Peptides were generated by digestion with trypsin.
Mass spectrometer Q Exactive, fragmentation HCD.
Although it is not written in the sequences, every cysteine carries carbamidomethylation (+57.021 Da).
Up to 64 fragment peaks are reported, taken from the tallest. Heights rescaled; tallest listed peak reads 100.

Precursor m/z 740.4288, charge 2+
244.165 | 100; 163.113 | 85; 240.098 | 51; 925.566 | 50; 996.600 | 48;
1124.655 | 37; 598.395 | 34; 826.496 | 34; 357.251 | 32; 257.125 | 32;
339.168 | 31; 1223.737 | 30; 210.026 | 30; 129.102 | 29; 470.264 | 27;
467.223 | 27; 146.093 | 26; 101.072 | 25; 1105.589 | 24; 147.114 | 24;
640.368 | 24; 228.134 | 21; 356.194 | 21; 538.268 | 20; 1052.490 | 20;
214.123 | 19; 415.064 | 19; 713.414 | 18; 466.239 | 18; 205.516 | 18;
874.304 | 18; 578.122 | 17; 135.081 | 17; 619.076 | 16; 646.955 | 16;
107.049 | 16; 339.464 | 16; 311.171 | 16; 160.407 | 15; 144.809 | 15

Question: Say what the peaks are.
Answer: 147.114 -> y1 +K; 244.165 -> y2 +P; 357.251 -> y3 +L; 598.395 -> y6 +AGL; 713.414 -> y7 +D; 826.496 -> y8 +I; 925.566 -> y9 +V; 996.600 -> y10 +A; 1124.655 -> y11 +Q; 1223.737 -> y12 +V; 257.125 -> b2 +QQ; 356.194 -> b3 +V; 129.102 -> y1-18; 240.098 -> b2-17; 339.168 -> b3-17; 466.239 -> b4-18; 467.223 -> b4-17; 538.268 -> b5-17; 1105.589 -> b11-18; 101.072 -> a1; 228.134 -> internal QV

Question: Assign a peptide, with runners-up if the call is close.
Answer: QQVQAVIDAGLLPK
Reliability: firm, 99%

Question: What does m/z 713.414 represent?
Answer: Assignment for m/z 713.414: y7, i.e. the last 7 residues (DAGLLPK), charge 1+.

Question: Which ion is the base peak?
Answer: The signal at m/z 244.165 corresponds to y2, namely the last 2 residues (PK), charge 1+.

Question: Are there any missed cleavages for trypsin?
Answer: None present.

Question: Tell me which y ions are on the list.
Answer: y1, y2, y3, y6, y7, y8, y9, y10, y11 and y12.